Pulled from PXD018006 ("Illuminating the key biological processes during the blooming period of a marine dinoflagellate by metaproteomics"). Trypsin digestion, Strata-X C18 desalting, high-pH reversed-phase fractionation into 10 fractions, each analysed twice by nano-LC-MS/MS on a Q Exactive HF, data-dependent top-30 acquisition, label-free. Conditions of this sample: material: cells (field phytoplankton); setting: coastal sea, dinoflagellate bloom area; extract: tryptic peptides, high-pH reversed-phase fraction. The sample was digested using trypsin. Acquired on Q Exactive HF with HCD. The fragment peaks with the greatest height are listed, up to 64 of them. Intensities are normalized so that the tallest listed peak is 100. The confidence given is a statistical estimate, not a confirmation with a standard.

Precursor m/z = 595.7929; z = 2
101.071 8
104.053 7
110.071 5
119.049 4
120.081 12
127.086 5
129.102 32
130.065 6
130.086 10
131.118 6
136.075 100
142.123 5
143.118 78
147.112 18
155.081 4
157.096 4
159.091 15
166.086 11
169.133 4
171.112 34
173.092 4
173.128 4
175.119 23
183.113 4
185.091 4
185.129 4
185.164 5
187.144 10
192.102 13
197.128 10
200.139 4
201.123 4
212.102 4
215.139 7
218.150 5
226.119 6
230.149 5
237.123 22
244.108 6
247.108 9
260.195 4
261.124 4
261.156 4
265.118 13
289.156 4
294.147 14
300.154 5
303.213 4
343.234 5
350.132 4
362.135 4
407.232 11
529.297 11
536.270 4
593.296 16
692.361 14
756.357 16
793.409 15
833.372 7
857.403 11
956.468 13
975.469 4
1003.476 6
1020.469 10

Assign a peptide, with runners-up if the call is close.
AVYTYGELM(ox)K, 0.99

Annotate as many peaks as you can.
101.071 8 unassigned
104.053 7 imm. M
110.071 5 unassigned
119.049 4 unassigned
120.081 12 unassigned
127.086 5 unassigned
129.102 32 y1-H2O
130.065 6 unassigned
130.086 10 y1-NH3
131.118 6 unassigned
136.075 100 imm. Y
142.123 5 unassigned
143.118 78 a2
147.112 18 y1
155.081 4 unassigned
157.096 4 unassigned
159.091 15 unassigned
166.086 11 unassigned
169.133 4 unassigned
171.112 34 b2
173.092 4 unassigned
173.128 4 unassigned
175.119 23 unassigned
183.113 4 unassigned
185.091 4 unassigned
185.129 4 unassigned
185.164 5 unassigned
187.144 10 unassigned
192.102 13 unassigned
197.128 10 unassigned
200.139 4 unassigned
201.123 4 unassigned
212.102 4 unassigned
215.139 7 unassigned
218.150 5 unassigned
226.119 6 unassigned
230.149 5 y2-CH4SO
237.123 22 internal YT-CO
244.108 6 unassigned
247.108 9 internal YT-H2O
260.195 4 unassigned
261.124 4 internal LM(ox)
261.156 4 unassigned
265.118 13 internal YT
289.156 4 unassigned
294.147 14 y2
300.154 5 internal GEL
303.213 4 unassigned
343.234 5 y3-CH4SO
350.132 4 internal YGE
362.135 4 unassigned
407.232 11 y3
529.297 11 y5-CH4SO
536.270 4 y4
593.296 16 y5
692.361 14 y6-CH4SO
756.357 16 y6
793.409 15 y7-CH4SO
833.372 7 unassigned
857.403 11 y7
956.468 13 y8-CH4SO
975.469 4 unassigned
1003.476 6 unassigned
1020.469 10 y8